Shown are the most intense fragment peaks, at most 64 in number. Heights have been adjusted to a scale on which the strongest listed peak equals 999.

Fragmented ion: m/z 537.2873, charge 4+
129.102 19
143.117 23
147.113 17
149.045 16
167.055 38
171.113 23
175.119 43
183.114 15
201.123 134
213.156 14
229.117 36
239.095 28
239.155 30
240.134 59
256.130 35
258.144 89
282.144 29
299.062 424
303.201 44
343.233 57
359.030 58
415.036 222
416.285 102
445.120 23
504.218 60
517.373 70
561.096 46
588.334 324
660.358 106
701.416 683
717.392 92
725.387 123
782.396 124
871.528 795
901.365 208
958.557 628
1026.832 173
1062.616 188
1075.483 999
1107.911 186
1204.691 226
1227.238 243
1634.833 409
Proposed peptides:
1) DILGLADEDAAPVHIEVGRR [90%]
Modified residues: none | Chemical formula: C92H152N28O31 | Calculated mass: 2145.1178 Da | Error: +1.1 ppm | Backbone bonds with an ion: 7 of 19 | Protein: Uncharacterized protein (CHLRE_10g452450v5, A0A2K3DB95) | Residues: 214-233 | Species: Chlamydomonas reinhardtii | Residues whose order the peaks leave open: D1-I2, L3-L5, D7-E8, P12-R19
Explained peaks:
1634.83,y15
1204.69,y11
1062.62,y9
201.12,a2
782.40,y14++
660.36,y12++
175.12,y1
229.12,b2
Probable second peptide in the scan: LSGLLGDIGVK, charge 2, m/z 536.32; its peaks: y1 147.11, b3 258.14, y3 303.20, y4 416.29, y6 588.33, y7 701.42, y9 871.53, y10 958.56

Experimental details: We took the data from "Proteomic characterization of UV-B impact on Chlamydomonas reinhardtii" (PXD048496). The analysed material came from Chlamydomonas reinhardtii. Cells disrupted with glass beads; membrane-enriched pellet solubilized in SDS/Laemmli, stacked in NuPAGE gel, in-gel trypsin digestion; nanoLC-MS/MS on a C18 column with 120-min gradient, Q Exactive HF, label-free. Experimental condition: material: cells, membrane-enriched pellet; treatment: UV-B; time: 16 h; medium: High Salt Medium. Proteolysis: trypsin. Run on Q Exactive HF.